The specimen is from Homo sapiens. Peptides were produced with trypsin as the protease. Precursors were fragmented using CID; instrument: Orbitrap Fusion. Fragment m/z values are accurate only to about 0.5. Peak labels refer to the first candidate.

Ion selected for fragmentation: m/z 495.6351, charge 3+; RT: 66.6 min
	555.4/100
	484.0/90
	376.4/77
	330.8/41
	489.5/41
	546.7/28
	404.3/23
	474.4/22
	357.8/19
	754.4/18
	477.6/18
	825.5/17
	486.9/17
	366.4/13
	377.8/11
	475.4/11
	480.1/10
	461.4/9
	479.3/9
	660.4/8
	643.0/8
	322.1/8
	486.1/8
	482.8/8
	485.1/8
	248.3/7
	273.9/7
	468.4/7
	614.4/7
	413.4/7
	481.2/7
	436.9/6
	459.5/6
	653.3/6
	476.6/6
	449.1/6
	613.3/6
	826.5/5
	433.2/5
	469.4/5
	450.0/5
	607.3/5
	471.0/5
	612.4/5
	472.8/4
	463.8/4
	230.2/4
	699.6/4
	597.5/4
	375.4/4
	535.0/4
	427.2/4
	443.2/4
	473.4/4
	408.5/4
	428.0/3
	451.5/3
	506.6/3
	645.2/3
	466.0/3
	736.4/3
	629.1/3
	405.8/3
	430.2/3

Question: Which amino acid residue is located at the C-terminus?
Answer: K (lysine).

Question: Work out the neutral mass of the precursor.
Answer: 1483.883 Da, obtained as 3 × (m/z − 1.00728).

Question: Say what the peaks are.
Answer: 330.8 is y3²⁺, 366.4 is y4²⁺, 376.4 is y1, 377.8 is b4²⁺, 404.3 is b5-H2O²⁺, 461.4 is b6-H2O²⁺, 555.4 is b7²⁺, 653.3 is b3, 660.4 is y3, 754.4 is b4, 825.5 is b5, 826.5 is b5 13C

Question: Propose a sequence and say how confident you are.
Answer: (tmt)-YIFTANK(ac)K(tmt) (confidence 0.99)

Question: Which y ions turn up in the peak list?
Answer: y1, y3 and y4.

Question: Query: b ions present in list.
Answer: b3, b4, b5 and b7.